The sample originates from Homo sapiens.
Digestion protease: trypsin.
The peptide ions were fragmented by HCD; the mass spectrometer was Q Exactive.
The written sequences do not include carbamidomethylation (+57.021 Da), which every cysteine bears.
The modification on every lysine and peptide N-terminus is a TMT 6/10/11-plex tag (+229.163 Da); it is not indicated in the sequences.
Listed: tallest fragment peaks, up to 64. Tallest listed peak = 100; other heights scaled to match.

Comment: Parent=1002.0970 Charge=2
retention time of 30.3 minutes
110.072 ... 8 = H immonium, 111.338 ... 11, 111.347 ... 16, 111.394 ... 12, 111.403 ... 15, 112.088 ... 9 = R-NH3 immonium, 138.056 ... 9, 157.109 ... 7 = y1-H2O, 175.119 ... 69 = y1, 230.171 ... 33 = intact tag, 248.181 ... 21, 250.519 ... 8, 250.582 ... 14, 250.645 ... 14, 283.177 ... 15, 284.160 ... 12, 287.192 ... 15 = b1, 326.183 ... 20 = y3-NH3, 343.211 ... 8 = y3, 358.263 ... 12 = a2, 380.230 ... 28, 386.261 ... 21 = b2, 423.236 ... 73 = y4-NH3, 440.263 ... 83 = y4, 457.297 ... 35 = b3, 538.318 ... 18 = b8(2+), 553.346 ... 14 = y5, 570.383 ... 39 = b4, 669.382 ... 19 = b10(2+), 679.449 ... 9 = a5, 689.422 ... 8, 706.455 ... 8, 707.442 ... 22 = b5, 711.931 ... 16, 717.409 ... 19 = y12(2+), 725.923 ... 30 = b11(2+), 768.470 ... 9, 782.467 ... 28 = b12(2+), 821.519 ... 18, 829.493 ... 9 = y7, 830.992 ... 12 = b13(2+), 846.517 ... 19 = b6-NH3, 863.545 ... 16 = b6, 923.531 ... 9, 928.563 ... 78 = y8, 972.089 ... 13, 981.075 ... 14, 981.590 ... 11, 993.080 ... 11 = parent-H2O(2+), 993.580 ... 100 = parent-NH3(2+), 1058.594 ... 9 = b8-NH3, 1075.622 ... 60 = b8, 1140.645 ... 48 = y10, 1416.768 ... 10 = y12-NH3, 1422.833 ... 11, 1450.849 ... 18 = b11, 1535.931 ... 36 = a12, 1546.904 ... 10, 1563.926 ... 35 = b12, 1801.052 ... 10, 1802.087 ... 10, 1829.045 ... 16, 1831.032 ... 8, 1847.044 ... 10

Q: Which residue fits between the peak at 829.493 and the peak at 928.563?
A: It works out to 99.070, which fits valine (V) (residue mass 99.068).

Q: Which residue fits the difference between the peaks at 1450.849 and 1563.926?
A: Taking the difference yields 113.077, in agreement with leucine or isoleucine (L/I), residue mass 113.084.

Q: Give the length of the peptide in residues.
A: It has 16 residues.

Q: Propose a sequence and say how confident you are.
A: GVALHRPDVYLLPPAR (99%)